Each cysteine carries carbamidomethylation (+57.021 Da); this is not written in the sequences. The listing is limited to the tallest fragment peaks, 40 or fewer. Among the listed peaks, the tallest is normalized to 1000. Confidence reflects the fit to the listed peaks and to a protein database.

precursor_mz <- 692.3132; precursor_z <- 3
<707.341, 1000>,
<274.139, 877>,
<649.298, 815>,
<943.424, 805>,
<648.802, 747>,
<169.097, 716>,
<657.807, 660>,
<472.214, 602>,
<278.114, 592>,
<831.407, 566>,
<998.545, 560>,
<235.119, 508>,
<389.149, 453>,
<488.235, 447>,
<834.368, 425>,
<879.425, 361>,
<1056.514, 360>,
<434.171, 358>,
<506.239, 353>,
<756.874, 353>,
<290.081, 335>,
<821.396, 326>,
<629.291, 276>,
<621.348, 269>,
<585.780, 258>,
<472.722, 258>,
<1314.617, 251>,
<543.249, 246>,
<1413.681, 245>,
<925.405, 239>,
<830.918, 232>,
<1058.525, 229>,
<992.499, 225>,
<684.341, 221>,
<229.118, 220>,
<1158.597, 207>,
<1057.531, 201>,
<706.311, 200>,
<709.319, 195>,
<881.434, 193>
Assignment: HPHDIIDDINSGVVECPAS (90%)
Modifications: only the fixed ones; Molecular formula: C87H135N25O32S; Precursor mass error: -11.9 ppm; Matched intensity: 64%; Cleavages seen: 10 of 18; Observed mass: 2073.918 Da; Stretches of unproven order: H1-P2, H3-D8, P17-S19
Peaks accounted for:
<707.341, 1000> = b13²⁺,
<274.139, 877> = y3,
<649.298, 815> = b12-NH3²⁺,
<943.424, 805> = b8,
<648.802, 747> = b12-H2O²⁺,
<169.097, 716> = internal PA,
<657.807, 660> = b12²⁺,
<472.214, 602> = b8²⁺,
<278.114, 592> = n/a,
<831.407, 566> = n/a,
<998.545, 560> = n/a,
<235.119, 508> = b2,
<389.149, 453> = internal VEC,
<488.235, 447> = n/a,
<834.368, 425> = n/a,
<879.425, 361> = n/a,
<1056.514, 360> = b9,
<434.171, 358> = y4,
<506.239, 353> = n/a,
<756.874, 353> = b14²⁺,
<290.081, 335> = internal EC,
<821.396, 326> = b15²⁺,
<629.291, 276> = b11²⁺,
<621.348, 269> = n/a,
<585.780, 258> = b10²⁺,
<472.722, 258> = n/a,
<1314.617, 251> = b12,
<543.249, 246> = n/a,
<1413.681, 245> = b13,
<925.405, 239> = b8-H2O,
<830.918, 232> = n/a,
<1058.525, 229> = n/a,
<992.499, 225> = n/a,
<684.341, 221> = n/a,
<229.118, 220> = internal DI,
<1158.597, 207> = n/a,
<1057.531, 201> = n/a,
<706.311, 200> = n/a,
<709.319, 195> = n/a,
<881.434, 193> = n/a

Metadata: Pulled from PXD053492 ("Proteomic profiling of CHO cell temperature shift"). Taxon: Cricetulus griseus. Sample details: strain: CHO-K1 (monoclonal antibody producing); material: cells; medium: SFM-II; treatment: temperature shift to 31 °C. The protease used was trypsin. Instrument = Orbitrap Eclipse; fragmentation = HCD.